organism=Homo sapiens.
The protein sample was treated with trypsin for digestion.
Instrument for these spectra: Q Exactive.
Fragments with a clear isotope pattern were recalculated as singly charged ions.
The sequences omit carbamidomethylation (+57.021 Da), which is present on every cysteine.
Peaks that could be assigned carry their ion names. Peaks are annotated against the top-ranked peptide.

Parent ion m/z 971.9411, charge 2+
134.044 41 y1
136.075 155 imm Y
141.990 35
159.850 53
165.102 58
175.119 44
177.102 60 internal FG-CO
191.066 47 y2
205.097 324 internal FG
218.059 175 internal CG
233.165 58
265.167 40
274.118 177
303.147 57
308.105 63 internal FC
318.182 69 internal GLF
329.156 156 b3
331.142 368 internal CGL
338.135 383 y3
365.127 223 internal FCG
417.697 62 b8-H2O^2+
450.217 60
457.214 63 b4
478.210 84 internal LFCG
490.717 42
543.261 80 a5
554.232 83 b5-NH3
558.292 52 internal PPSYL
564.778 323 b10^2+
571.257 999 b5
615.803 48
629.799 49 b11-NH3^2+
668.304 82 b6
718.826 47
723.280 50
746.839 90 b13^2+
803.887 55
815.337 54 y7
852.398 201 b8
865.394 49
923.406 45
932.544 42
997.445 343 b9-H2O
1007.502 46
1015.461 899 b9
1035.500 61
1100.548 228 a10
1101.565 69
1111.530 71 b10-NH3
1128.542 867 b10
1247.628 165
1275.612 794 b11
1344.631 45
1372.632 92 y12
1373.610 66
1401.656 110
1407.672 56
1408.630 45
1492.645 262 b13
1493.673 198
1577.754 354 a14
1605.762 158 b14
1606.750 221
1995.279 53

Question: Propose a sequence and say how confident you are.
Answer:
  RGDQNPPSYLFCGLFGD, 99%

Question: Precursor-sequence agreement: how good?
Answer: The theoretical m/z is 971.9413, which gives an error of -0.2 ppm.

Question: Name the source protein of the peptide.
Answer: Repulsive guidance molecule B (RGMB, Q6NW40), residues 152 to 168.

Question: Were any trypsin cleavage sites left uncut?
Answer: 1 altogether: after R1.